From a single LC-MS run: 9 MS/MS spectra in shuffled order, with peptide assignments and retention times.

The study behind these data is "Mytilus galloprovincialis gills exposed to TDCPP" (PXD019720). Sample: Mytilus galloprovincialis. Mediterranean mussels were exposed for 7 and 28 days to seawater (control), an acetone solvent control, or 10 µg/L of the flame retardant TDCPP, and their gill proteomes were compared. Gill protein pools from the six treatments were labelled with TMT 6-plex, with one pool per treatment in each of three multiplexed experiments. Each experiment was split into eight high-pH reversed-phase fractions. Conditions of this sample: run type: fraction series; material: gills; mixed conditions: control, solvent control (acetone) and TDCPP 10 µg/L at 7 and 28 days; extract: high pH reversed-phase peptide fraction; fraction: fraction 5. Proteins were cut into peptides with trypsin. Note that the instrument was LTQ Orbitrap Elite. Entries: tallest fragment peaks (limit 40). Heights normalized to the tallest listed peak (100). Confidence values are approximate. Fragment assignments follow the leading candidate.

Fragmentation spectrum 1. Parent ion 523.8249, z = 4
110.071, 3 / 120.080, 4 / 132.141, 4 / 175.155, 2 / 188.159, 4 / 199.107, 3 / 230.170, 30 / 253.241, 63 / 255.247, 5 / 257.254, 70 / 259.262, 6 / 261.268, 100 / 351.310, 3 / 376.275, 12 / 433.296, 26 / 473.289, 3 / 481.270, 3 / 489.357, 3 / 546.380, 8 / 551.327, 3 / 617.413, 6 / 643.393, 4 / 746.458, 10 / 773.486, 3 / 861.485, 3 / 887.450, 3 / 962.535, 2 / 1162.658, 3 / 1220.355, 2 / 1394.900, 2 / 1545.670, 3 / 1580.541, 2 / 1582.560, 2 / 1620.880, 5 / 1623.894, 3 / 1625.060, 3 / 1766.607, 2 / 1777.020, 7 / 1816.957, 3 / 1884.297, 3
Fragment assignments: 376.275 is y1 | 433.296 is y2 | 546.380 is y3 | 617.413 is y4 | 746.458 is y5 | 861.485 is y6 | 962.535 is y7 | 773.486 is b3 | 230.170 is intact tag
Match: (tmt)-AK(tmt)DK(tmt)TDEAIGK(tmt)
Conf.: 99%
Eluted at 68.0 min

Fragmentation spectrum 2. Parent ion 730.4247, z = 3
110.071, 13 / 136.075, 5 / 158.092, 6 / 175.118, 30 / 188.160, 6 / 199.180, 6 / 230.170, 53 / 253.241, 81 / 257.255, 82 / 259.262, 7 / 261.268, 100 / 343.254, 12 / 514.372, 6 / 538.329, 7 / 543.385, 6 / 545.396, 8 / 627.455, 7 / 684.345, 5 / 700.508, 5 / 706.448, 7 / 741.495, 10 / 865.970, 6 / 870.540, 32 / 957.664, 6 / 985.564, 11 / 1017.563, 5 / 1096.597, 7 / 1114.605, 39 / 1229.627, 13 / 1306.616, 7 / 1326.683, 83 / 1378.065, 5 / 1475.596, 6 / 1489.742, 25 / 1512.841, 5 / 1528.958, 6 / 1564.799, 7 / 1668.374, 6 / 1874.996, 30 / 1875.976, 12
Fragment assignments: 175.118 is y1 | 514.372 is y4 | 627.455 is y5 | 741.495 is y6 | 870.540 is y7 | 985.564 is y8 | 1114.605 is y9 | 1229.627 is y10 | 1326.683 is y11 | 1489.742 is y12 | 343.254 is b1 | 700.508 is b2 | 538.329 is b5^2 | 158.092 is y1-NH3 | 1096.597 is y9-H2O | 136.075 is imm. Y | 230.170 is intact tag
Match: (tmt)-LK(tmt)YPDEDENILLLR
Conf.: 99%
Eluted at 151.9 min

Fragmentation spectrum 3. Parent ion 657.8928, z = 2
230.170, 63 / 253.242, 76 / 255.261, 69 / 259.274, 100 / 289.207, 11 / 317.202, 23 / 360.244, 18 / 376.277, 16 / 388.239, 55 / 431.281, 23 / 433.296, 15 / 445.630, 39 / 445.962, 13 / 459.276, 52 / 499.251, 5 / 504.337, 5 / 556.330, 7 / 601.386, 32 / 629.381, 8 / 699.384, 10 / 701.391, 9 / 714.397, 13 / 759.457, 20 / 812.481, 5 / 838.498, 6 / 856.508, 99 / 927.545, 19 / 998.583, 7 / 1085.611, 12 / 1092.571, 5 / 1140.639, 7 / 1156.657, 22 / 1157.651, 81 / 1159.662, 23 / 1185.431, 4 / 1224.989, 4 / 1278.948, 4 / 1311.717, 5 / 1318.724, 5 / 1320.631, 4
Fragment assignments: 376.277 is y1 | 433.296 is y2 | 504.337 is y3 | 601.386 is y4 | 759.457 is y6 | 856.508 is y7 | 927.545 is y8 | 998.583 is y9 | 317.202 is b1 | 388.239 is b2 | 459.276 is b3 | 556.330 is b4 | 714.397 is b6 | 838.498 is y7-H2O | 289.207 is a1 | 360.244 is a2 | 431.281 is a3 | 230.170 is intact tag
Match: (tmt)-SAAPTGPAGK(tmt)
Conf.: 99%
Eluted at 53.9 min

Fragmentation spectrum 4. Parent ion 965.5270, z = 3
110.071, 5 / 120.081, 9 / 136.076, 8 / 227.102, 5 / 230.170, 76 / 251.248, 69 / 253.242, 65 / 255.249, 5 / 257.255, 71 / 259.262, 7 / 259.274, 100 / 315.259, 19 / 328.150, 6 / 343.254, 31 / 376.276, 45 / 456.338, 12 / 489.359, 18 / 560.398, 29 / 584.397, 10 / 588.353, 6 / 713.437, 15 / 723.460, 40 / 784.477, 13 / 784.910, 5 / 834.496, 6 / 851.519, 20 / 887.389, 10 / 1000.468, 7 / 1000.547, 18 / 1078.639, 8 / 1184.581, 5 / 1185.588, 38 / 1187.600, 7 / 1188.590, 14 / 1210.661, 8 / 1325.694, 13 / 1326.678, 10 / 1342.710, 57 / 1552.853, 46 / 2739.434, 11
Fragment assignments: 376.276 is y1 | 489.359 is y2 | 560.398 is y3 | 723.460 is y4 | 851.519 is y5 | 1078.639 is y7 | 1552.853 is y11 | 343.254 is b1 | 456.338 is b2 | 584.397 is b3 | 713.437 is b4 | 784.477 is b5 | 1000.547 is b7 | 1342.710 is b10 | 784.910 is b12^2 | 834.496 is y5-NH3 | 1210.661 is b9-NH3 | 1325.694 is b10-NH3 | 315.259 is a1 | 227.102 is int(PE) | 328.150 is int(PET) | 120.081 is imm. F | 136.076 is imm. Y | 230.170 is intact tag
Match: (tmt)-LLQEATDRADPETFNLQYAIK(tmt)
Conf.: 99%
Eluted at 170.5 min

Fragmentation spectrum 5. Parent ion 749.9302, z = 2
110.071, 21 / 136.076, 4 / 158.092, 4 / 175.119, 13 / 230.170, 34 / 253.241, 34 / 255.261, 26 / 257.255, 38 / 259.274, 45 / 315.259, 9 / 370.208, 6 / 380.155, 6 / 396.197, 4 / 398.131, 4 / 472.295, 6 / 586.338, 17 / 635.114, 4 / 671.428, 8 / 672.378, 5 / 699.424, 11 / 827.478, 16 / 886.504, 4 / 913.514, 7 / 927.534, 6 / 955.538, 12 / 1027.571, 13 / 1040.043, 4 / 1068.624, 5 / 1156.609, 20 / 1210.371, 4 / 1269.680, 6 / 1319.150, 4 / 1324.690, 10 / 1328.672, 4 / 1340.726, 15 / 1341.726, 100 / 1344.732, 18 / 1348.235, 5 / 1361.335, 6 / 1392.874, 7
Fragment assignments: 175.119 is y1 | 672.378 is y5 | 913.514 is y7 | 1027.571 is y8 | 1156.609 is y9 | 472.295 is b2 | 586.338 is b3 | 699.424 is b4 | 827.478 is b5 | 955.538 is b6 | 1068.624 is b7 | 158.092 is y1-NH3 | 315.259 is a1 | 671.428 is a4 | 370.208 is int(IQQ) | 230.170 is intact tag
Match: (tmt)-LENIQQLQQR
Conf.: 99%
Eluted at 104.5 min

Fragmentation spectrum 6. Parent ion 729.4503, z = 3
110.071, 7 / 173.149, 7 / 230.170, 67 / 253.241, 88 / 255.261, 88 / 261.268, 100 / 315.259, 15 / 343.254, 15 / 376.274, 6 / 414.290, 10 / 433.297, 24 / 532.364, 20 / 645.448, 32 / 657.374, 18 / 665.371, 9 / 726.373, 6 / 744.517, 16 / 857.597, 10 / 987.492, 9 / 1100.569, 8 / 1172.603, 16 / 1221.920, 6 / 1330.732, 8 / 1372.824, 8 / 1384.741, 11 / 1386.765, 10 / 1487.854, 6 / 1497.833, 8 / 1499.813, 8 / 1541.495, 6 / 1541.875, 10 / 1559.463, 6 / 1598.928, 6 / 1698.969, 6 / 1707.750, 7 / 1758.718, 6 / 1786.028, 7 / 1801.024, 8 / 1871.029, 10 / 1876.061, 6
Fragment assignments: 376.274 is y1 | 433.297 is y2 | 532.364 is y3 | 645.448 is y4 | 744.517 is y5 | 857.597 is y6 | 343.254 is b1 | 414.290 is b2 | 657.374 is b4 | 665.371 is b8^2 | 1541.875 is b10 | 315.259 is a1 | 230.170 is intact tag
Match: (tmt)-IAQDEK(tmt)ADIVIVGK(tmt)
Conf.: 99%
Eluted at 128.0 min

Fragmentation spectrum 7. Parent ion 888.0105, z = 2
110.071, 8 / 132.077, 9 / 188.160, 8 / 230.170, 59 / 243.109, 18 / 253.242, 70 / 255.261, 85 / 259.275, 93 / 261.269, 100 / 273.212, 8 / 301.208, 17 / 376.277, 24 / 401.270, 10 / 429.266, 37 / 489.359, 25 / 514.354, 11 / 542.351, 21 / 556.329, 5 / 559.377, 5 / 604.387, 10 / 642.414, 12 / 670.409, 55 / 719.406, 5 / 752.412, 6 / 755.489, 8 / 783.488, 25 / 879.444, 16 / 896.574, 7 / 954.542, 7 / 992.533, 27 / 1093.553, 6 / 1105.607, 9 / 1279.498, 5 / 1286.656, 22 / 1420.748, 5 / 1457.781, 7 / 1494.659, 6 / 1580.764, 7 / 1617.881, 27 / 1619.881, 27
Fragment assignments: 376.277 is y1 | 489.359 is y2 | 604.387 is y3 | 719.406 is y4 | 879.444 is y5 | 992.533 is y6 | 1105.607 is y7 | 301.208 is b1 | 429.266 is b2 | 542.351 is b3 | 670.409 is b4 | 783.488 is b5 | 896.574 is b6 | 1286.656 is b9 | 1457.781 is y10-NH3 | 273.212 is a1 | 401.270 is a2 | 514.354 is a3 | 642.414 is a4 | 230.170 is intact tag
Match: (tmt)-AQLQILC(cam)DDLK(tmt)
Conf.: 99%
Eluted at 154.5 min

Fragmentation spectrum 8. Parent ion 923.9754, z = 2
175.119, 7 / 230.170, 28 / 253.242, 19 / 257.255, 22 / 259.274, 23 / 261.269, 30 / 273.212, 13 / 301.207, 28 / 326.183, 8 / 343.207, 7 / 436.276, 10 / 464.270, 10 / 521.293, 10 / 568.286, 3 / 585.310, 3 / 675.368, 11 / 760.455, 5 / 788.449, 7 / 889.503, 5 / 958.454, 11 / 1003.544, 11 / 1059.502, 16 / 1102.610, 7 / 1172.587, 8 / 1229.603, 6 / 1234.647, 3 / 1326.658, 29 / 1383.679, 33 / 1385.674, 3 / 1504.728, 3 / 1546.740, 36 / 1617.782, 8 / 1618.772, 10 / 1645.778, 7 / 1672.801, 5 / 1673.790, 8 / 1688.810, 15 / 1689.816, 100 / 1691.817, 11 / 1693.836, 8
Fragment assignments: 175.119 is y1 | 343.207 is y3 | 585.310 is y5 | 958.454 is y9 | 1059.502 is y10 | 1172.587 is y11 | 1229.603 is y12 | 1326.658 is y13 | 1383.679 is y14 | 1546.740 is y15 | 301.207 is b1 | 464.270 is b2 | 521.293 is b3 | 675.368 is b5 | 788.449 is b6 | 889.503 is b7 | 1003.544 is b9 | 1102.610 is b10 | 1504.728 is b13 | 326.183 is y3-NH3 | 568.286 is y5-NH3 | 273.212 is a1 | 436.276 is a2 | 760.455 is a6 | 230.170 is intact tag
Match: (tmt)-AYGPGLTGGVC(cam)NQPAR
Conf.: 99%
Eluted at 90.2 min

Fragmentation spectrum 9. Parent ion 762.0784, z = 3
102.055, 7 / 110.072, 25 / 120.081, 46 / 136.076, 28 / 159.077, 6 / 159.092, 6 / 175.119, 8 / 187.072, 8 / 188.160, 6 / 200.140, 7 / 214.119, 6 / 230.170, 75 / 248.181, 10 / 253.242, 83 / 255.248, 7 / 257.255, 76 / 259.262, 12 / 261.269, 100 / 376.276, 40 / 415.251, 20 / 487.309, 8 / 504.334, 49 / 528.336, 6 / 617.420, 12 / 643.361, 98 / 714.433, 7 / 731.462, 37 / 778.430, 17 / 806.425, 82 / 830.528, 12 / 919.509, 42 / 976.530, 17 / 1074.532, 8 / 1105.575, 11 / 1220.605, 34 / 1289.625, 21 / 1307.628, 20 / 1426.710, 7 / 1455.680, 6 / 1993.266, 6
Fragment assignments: 376.276 is y1 | 504.334 is y2 | 617.420 is y3 | 731.462 is y4 | 830.528 is y5 | 415.251 is b2 | 528.336 is b3 | 643.361 is b4 | 806.425 is b5 | 919.509 is b6 | 976.530 is b7 | 1105.575 is b8 | 1220.605 is b9 | 1307.628 is b10 | 487.309 is y2-NH3 | 714.433 is y4-NH3 | 1289.625 is b10-H2O | 778.430 is a5 | 159.077 is int(GE-CO) | 187.072 is int(GE) | 214.119 is int(VN) | 102.055 is imm. E | 120.081 is imm. F | 136.076 is imm. Y | 230.170 is intact tag
Match: (tmt)-GQIDYLGEDSFVNIQK(tmt)
Conf.: 99%
Eluted at 166.9 min